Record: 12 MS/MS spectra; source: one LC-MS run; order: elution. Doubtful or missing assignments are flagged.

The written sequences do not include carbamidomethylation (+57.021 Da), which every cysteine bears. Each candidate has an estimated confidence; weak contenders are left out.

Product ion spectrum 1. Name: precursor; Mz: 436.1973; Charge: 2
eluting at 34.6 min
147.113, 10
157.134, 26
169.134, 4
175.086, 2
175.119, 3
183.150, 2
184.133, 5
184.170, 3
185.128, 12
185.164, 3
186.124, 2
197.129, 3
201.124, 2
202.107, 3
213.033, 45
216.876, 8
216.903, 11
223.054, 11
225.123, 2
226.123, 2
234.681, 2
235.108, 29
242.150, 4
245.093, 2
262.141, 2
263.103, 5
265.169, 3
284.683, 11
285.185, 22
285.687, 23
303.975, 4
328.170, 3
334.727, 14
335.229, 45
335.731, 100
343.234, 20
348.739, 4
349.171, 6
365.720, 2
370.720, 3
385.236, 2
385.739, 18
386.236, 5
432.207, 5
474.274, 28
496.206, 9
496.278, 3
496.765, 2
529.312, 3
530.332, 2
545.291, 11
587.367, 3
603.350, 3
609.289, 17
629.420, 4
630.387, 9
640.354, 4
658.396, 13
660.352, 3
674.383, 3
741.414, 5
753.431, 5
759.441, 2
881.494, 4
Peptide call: DFLM(+15.99)SDK
Probability correct: 0.85
Close rivals: something else (0.15)
Fragment assignments: 147.113 y1, 262.141 y2, 349.171 y3, 496.206 y4, 609.289 y5, 263.103 b2, 432.207 y4-CH4SO, 545.291 y5-CH4SO, 245.093 b2-H2O, 235.108 a2

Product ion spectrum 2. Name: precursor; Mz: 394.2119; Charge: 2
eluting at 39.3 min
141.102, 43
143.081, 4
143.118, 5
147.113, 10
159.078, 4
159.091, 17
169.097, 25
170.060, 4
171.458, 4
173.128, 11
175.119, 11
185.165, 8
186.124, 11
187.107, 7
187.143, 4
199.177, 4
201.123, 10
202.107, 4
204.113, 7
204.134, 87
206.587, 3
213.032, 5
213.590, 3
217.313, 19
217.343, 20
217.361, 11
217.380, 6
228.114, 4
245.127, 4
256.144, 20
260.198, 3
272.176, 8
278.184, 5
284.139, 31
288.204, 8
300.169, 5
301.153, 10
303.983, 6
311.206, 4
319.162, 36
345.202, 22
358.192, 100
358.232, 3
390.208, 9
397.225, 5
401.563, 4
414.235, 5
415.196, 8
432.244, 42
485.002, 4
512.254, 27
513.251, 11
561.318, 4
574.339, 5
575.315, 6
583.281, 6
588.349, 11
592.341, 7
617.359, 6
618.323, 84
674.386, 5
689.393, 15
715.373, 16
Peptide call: APWLDGK with an M+1 precursor
Probability correct: 0.99
Close rivals: none found
Fragment assignments: 147.113 y1, 204.134 y2, 319.162 y3, 432.244 y4, 618.323 y5, 715.373 y6, 358.192 y6 2+, 169.097 b2, 583.281 b5, 186.124 y2-H2O, 187.107 y2-NH3, 301.153 y3-H2O, 414.235 y4-H2O, 141.102 a2, 256.144 internal PW-CO, 272.176 internal WL-CO, 284.139 internal PW, 300.169 internal WL, 397.225 internal PWL, 415.196 internal WLD, 159.091 imm. W

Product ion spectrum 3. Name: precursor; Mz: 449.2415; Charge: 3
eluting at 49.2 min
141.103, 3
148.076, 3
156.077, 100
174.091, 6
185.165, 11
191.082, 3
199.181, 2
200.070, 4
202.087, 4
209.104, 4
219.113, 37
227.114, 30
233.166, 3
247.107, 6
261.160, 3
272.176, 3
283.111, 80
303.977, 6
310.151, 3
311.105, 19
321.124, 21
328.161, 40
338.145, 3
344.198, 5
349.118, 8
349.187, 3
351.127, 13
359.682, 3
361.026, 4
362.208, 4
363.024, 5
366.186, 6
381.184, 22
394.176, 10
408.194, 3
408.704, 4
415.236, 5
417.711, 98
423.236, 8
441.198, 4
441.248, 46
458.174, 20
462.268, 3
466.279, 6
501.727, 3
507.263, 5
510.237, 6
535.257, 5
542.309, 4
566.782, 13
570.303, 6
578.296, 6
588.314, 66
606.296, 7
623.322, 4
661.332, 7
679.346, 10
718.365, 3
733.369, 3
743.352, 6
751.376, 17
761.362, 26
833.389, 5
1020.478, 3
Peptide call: VLLWDHDYRK with an M+1 precursor
Probability correct: 0.85
Close rivals: something else (0.15)
Fragment assignments: 466.279 y3, 718.365 y5, 359.682 y5 2+, 833.389 y6, 510.237 y7 2+, 566.782 y8 2+, 623.322 y9 2+, 408.194 y6-H2O 2+, 501.727 y7-NH3 2+, 185.165 a2

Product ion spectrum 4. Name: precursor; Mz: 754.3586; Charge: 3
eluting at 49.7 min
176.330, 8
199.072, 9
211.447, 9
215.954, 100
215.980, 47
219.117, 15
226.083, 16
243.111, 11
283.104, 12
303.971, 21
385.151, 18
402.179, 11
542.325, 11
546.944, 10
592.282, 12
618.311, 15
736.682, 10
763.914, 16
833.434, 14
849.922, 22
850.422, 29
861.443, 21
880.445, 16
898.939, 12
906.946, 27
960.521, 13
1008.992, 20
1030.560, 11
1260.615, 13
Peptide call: ENGFNGDLTSGHAVTAEQVSAR with an M+1 precursor
Probability correct: 0.90
Close rivals: none found
Fragment assignments: 861.443 y8, 960.521 y9, 763.914 y15 2+, 849.922 y17 2+, 906.946 y18 2+, 1008.992 y20 2+, 226.083 b2-H2O, 283.104 b3-H2O, 850.422 y17 2+ M+1

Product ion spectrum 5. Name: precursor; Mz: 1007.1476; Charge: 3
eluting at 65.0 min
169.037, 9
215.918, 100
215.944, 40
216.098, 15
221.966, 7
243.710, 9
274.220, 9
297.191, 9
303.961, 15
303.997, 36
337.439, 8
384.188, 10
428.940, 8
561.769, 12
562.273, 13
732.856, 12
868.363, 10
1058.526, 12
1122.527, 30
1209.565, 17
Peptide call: TNPAKPDVNPSDVEVSGTSPDTM(+15.99)TISWR with an M+2 precursor
Probability correct: 0.60
Close rivals: something else (0.40)
Fragment assignments: 1122.527 y9, 561.769 y9 2+, 1209.565 y10, 216.098 b2, 384.188 b4, 732.856 b14 2+, 1058.526 y9-CH4SO, 297.191 internal PAK, 562.273 y9 2+ M+1

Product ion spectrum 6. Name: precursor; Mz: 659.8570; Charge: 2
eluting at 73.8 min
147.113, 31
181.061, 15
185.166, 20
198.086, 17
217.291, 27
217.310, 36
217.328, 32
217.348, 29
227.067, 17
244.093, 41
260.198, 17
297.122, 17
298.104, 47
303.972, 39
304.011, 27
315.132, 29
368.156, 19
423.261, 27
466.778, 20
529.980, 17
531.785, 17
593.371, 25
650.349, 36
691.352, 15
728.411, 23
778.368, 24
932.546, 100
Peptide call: QDAAPEIAVYLK with an M+1 precursor
Probability correct: 0.99
Close rivals: none found
Fragment assignments: 147.113 y1, 260.198 y2, 423.261 y3, 593.371 y5, 932.546 y8, 466.778 y8 2+, 244.093 b2, 315.132 b3, 227.067 b2-NH3, 297.122 b3-H2O, 298.104 b3-NH3, 368.156 b4-H2O, 778.368 b8-H2O, 650.349 parent-H2O 2+

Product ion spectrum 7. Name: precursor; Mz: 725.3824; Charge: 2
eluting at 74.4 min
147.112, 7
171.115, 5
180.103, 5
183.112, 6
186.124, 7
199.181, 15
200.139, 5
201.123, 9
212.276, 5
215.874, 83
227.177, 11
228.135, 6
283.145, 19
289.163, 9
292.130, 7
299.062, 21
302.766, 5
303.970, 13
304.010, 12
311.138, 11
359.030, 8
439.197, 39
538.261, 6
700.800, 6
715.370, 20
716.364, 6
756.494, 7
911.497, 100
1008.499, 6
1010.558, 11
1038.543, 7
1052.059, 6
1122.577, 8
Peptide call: FYQVPVPLTDNR with an M+1 precursor
Probability correct: 0.85
Close rivals: something else (0.15)
Fragment assignments: 289.163 y2, 715.370 y6, 911.497 y8, 1010.558 y9, 311.138 b2, 439.197 b3, 538.261 b4, 283.145 a2, 716.364 parent-NH3 2+, 200.139 internal QV-CO, 228.135 internal QV, 292.130 internal YQ

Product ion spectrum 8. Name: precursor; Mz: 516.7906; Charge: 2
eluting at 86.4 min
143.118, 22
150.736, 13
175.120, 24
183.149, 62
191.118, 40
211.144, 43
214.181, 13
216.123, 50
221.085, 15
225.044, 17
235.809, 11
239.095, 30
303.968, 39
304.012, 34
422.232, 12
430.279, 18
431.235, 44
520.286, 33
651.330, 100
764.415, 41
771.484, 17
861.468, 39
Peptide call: GLPLMTFPR with an M+1 precursor
Probability correct: 0.99
Close rivals: none found
Fragment assignments: 175.120 y1, 520.286 y4, 651.330 y5, 764.415 y6, 861.468 y7, 431.235 y7 2+, 422.232 y7-H2O 2+, 143.118 a2, 183.149 internal LP-CO, 211.144 internal LP

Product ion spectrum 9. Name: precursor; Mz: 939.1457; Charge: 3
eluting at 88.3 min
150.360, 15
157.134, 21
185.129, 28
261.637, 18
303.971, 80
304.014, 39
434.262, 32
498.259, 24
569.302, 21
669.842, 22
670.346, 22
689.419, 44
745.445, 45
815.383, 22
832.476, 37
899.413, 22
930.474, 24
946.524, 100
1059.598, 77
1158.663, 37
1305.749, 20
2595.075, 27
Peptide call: ALETTATYDPSTQEFVLNSPTISSIK with an M+2 precursor
Probability correct: 0.90
Close rivals: none found
Fragment assignments: 434.262 y4, 745.445 y7, 832.476 y8, 946.524 y9, 1059.598 y10, 1158.663 y11, 1305.749 y12, 185.129 b2, 498.259 b5-H2O, 569.302 b6-H2O, 670.346 b7-H2O, 157.134 a2

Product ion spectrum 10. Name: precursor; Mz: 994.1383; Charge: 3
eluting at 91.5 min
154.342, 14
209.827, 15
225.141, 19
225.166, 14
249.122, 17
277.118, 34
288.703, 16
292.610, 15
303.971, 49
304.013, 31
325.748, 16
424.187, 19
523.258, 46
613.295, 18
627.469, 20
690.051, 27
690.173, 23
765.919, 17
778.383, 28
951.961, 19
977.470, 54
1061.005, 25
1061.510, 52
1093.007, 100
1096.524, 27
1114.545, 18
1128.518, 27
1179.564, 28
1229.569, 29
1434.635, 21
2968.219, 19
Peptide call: EFFVTTAPWGVM(+15.99)EQQVHPELN(+0.98)GGAYR
Probability correct: 0.85
Close rivals: something else (0.15)
Fragment assignments: 977.470 y9, 1093.007 y19 2+, 1128.518 y20 2+, 277.118 b2, 424.187 b3, 523.258 b4, 1229.569 b21 2+, 1096.524 y10-H2O, 1061.005 y19-CH4SO 2+, 778.383 b7-H2O, 1061.510 b9-H2O, 249.122 a2

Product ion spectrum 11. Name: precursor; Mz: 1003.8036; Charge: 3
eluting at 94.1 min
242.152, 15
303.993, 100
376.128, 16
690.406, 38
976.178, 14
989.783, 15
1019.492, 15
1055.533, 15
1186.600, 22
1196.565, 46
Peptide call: LQCTNPDAAIENASAEHPITMVFMGYK with an M+1 precursor
Probability correct: 0.60
Close rivals: something else (0.40)
Fragment assignments: 1186.600 y10, 1019.492 y18 2+, 1196.565 y22 2+, 242.152 b2, 376.128 internal CTN

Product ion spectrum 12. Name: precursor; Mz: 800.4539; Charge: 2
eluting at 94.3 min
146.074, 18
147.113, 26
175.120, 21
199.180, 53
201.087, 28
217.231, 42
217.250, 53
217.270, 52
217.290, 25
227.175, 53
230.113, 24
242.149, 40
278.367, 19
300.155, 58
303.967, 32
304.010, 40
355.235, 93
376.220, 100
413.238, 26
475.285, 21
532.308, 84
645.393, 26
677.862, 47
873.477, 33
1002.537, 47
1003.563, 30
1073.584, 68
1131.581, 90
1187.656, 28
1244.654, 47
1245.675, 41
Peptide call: LLQLEEDLIGVTQK with an M+1 precursor
Probability correct: 0.99
Close rivals: none found
Fragment assignments: 147.113 y1, 376.220 y3, 475.285 y4, 532.308 y5, 645.393 y6, 1002.537 y9, 1131.581 y10, 1244.654 y11, 227.175 b2, 355.235 b3, 677.862 y12-H2O 2+, 199.180 a2, 230.113 internal TQ, 242.149 internal LQ

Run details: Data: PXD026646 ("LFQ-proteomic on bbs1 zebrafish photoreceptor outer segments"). Taxonomy: Danio rerio. Outer segments isolated from dissected retinae, sucrose gradient enrichment, iST kit digestion (trypsin), iRT spike-in; nanoLC C18 (M-Class) on Q Exactive HF-X, DDA top20 HCD, label-free quantification. The sample: material: photoreceptor outer segments (retina); genotype: bbs1 knockout; time: adult, 5 months; extract: sucrose gradient enriched outer segments. The proteins were cleaved with trypsin. Fragmentation method: HCD.